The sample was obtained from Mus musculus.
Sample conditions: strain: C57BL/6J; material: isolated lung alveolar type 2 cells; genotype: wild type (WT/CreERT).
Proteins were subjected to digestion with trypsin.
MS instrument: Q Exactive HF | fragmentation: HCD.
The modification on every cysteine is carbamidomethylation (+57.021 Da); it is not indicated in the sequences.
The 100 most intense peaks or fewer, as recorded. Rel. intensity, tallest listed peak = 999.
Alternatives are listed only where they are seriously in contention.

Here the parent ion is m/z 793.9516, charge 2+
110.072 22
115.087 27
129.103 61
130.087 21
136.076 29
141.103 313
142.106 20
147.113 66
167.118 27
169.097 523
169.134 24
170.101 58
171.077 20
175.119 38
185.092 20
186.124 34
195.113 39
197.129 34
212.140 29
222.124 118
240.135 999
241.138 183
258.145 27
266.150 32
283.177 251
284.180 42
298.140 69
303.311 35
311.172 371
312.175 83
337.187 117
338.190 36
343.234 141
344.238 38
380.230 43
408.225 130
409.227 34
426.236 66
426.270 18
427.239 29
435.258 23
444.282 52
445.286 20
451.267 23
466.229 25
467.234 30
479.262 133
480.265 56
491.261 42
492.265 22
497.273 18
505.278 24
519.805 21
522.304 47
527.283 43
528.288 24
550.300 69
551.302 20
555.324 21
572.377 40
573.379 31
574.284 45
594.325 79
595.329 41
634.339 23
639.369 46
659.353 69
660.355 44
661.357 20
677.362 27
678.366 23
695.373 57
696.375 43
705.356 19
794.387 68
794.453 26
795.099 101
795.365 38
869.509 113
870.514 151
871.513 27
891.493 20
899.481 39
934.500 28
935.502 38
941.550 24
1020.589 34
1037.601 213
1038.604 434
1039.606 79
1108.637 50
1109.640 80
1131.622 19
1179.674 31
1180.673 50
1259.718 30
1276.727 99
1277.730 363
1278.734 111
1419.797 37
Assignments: 240.14 b3; 169.10 b2; 311.17 b4; 141.10 a2; 283.18 a4; 1037.60 y10; 241.14 b3 isotope; 343.23 y3; 479.26 b6; 408.23 b5; 222.12 b3-H2O; 337.19 PAAP internal; 869.51 y8; 1276.73 y13; 312.18 b4 isotope; 594.33 PAPAEK internal; 550.30 b7; 298.14 PAE internal; 147.11 y1; 426.24 PAEK internal; 129.10 y1-H2O; 170.10 b2 isotope; 480.27 b6 isotope; 444.28 y4; 1108.64 y11; 522.30 a7; 380.23 a5; 527.28 PAEKT internal; 284.18 a4 isotope; 595.33 PAPAEK internal isotope; 572.38 y5; 344.24 y3 isotope; 338.19 PAAP internal isotope; 197.13 PV internal; 409.23 b5 isotope; 266.15 PAP internal; 1179.67 y12; 573.38 y5 isotope; 427.24 PAEK internal isotope; 212.14 a3; 258.15 EK internal; 466.23 PAPAE internal; 169.13 PV-CO internal; 528.29 PAEKT internal isotope; 505.28 PAAPAP internal; 435.26 y8 2+; 451.27 a6; 130.09 y1-NH3; 551.30 b7 isotope; 142.11 a2 isotope; 445.29 y4 isotope; 426.27 y4-H2O
First choice: APAAPAAPAPAEKTPVK
Conf.: 99%
Modifications: none; Mass error: +3.7 ppm; Cleavages seen: 11 of 16; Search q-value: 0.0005; From protein: Histone H1.4 (H1-4, P43274); Residues: 5-21; Neutral mass: 1585.889 Da; Residues whose order the peaks leave open: A1-P2, P8-A9, P10-E12, P15-V16